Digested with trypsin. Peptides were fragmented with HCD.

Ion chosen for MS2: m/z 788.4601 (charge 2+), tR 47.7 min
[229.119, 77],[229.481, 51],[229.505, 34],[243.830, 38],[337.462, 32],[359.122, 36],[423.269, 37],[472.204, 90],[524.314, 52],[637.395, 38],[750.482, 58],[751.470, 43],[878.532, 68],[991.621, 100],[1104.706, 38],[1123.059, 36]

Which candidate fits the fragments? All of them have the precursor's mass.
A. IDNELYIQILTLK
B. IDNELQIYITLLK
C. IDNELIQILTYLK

C, i.e. IDNELIQILTYLK. b and y ion matches: 4 for A, 5 for B and 8 for C.

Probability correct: 0.90
What each peak is:
mz,ion
229.12,b2
359.12,int. DNE
472.20,b4
524.31,y4
637.40,y5
750.48,y6
878.53,y7
991.62,y8
1104.71,y9